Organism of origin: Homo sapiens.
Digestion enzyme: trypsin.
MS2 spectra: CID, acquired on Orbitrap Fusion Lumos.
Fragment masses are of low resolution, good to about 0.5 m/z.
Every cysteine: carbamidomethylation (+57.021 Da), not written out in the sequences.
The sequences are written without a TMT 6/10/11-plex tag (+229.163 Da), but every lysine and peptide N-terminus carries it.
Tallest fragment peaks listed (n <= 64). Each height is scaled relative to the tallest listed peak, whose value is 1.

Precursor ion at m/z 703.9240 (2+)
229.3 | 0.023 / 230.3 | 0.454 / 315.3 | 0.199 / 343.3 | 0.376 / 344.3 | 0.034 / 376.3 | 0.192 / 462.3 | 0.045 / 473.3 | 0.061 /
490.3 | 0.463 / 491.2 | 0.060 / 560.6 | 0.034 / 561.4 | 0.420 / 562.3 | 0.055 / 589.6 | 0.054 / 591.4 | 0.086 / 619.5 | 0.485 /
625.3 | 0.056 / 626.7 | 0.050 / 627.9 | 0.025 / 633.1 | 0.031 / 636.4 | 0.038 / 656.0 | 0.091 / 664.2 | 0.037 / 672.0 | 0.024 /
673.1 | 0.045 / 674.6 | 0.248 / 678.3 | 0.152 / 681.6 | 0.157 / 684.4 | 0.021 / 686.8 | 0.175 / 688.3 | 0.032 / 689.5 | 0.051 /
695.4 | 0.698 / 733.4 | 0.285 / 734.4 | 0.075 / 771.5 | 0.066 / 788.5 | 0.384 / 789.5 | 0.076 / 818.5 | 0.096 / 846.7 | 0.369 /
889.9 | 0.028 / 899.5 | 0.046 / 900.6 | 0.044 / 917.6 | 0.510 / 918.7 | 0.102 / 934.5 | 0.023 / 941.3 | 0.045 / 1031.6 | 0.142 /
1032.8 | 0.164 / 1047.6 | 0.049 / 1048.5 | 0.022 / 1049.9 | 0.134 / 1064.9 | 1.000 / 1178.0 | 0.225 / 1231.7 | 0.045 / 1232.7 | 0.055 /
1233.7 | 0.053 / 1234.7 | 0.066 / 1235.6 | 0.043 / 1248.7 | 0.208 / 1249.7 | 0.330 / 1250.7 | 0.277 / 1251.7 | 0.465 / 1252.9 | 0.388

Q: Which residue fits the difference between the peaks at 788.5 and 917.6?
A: Here the gap is 129.1, a match for glutamate (E) with its residue mass of 129.0.

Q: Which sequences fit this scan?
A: IFENLANK, near certain, 99%

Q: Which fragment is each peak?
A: prec-H2O++ at 695.4; y6+ at 917.6; b3+ at 619.5; y2+ or b2+ at 490.3; y3+ at 561.4; y5+ at 788.5; b1+ at 343.3; b4+ at 733.4; y4+ at 674.6; a1+ at 315.3; y1+ at 376.3; b7+ at 1031.6; y6+ isotope at 918.7; a5+ at 818.5; a3+ at 591.4; y5+ isotope at 789.5; b4+ isotope at 734.4; y5-NH3+ at 771.5; y3+ isotope at 562.3; y7-NH3+ at 1047.6; a2+ at 462.3; y7-NH3+ isotope at 1048.5

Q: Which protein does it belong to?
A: Serotransferrin (TF, P02787), residues 229 to 236.

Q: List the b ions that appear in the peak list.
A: b1, b3, b4 and b7.